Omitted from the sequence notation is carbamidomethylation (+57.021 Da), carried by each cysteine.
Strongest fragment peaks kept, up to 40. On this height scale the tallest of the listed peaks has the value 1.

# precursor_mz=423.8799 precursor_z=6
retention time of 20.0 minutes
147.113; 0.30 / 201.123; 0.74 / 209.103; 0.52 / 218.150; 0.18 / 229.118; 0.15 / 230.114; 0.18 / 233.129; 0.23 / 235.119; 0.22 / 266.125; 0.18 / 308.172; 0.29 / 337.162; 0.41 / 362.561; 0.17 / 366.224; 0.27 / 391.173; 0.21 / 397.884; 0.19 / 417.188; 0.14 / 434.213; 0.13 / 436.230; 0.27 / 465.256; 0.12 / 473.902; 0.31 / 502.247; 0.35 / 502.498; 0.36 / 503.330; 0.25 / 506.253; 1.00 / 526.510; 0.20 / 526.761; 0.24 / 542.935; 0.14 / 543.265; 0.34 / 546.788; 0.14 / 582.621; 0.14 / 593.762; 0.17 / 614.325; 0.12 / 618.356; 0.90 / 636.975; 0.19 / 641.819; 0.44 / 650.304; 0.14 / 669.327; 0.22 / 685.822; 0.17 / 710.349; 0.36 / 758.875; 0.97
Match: VAHQPPYTQPHCSPRQGHELAK
Reliability: probable, 90%
Modifications: only the fixed ones
Error: +0.4 ppm
Share of listed intensity explained: 59%
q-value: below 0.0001
From protein: Erbin (ERBIN, Q96RT1)
Observed mass: 2537.236 Da
Residues whose order the peaks leave open: V1-H3, T8-Q9, C12-L20
Annotation: 147.113 = y1 | 218.150 = y2 | 641.819 = y11²⁺ | 710.349 = y12²⁺ | 473.902 = y12³⁺ | 758.875 = y13²⁺ | 506.253 = y13³⁺ | 582.621 = y15³⁺ | 636.975 = y16³⁺ | 669.327 = y17³⁺ | 308.172 = b3 | 436.230 = b4 | 201.123 = y2-NH3 | 209.103 = internal AH | 230.114 = internal TQ | 235.119 = internal PH | 266.125 = internal HQ | 337.162 = internal AHQ | 434.213 = internal AHQP

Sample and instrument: Species in the dataset: Homo sapiens and Mus musculus. Sample details: genotype: JMJD5 catalytically dead mutant. Enzyme: trypsin. The fragmentation method was HCD, and the measurements were made on Orbitrap Fusion Lumos.